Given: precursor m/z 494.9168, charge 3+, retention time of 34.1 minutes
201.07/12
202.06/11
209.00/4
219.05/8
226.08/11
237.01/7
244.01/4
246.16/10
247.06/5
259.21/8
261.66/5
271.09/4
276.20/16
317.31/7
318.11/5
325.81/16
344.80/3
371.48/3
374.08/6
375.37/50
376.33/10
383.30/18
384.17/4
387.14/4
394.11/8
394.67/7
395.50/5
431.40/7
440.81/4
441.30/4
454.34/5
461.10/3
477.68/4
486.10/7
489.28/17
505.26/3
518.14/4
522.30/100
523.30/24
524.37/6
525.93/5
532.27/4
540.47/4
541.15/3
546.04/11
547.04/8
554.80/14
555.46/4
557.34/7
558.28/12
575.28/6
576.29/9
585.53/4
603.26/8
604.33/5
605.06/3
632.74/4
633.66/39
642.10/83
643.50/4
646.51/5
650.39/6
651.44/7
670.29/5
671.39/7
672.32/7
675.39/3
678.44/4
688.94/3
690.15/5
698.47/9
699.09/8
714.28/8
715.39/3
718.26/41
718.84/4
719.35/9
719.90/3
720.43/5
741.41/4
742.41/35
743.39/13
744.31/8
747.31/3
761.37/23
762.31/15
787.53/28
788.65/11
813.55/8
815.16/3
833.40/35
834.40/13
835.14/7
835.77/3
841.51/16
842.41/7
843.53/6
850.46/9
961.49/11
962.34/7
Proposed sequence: SLMRDDDKFVTR, high
Monoisotopic mass: 1481.7297 Da | Backbone bonds with an ion: 9 of 11 | Neutral mass: 1481.729 Da
Marked peaks:
* 201.07 = b2+
* 259.21 = y2-NH3+
* 276.20 = y2+
* 325.81 = y5++
* 375.37 = y3+
* 376.33 = y3+ isotope
* 383.30 = y6++
* 440.81 = y7++
* 522.30 = y4+
* 523.30 = y4+ isotope
* 554.80 = b9++
* 576.29 = y9++
* 603.26 = b5+
* 642.10 = y10++
* 650.39 = y5+
* 698.47 = y11++
* 718.26 = b6+
* 833.40 = b7+
* 834.40 = b7+ isotope
* 961.49 = b8+
* 962.34 = b8+ isotope

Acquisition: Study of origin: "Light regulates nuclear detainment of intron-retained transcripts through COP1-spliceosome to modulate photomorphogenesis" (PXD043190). Taxonomy: Arabidopsis thaliana. Recorded for this sample: genotype: DCS5 overexpression (YFP tag); treatment: immunoprecipitation bait DCS5 (YFP tag). Digest: trypsin. Instrument = Orbitrap Fusion; fragmentation = HCD. The fragment scans are low resolution (about ±0.5 m/z).